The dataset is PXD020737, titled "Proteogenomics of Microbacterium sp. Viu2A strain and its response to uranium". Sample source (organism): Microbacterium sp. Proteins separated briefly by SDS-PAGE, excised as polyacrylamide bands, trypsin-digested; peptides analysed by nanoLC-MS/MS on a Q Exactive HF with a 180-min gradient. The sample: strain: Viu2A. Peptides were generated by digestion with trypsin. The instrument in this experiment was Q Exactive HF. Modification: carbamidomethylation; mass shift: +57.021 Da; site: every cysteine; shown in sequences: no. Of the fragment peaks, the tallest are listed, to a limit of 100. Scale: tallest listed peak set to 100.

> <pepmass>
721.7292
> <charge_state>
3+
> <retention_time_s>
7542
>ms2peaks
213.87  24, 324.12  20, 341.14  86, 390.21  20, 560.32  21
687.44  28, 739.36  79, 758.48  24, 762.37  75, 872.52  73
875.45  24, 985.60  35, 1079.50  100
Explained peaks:
  687.44 y6
  758.48 y7
  872.52 y8
  985.60 y9
  739.36 b8
  1079.50 b11
  341.14 internal PQD
Putative peptide: VPTPEGASPQDVLNAVQTVLK (0.90)
PTMs: none | Monoisotopic mass: 2162.1583 Da | Mass error: +3.5 ppm | Matched intensity: 70% | Bond coverage: 6 of 20 | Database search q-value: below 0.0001 | Residues whose order the peaks leave open: V1-S8, P9-D11, V16-K21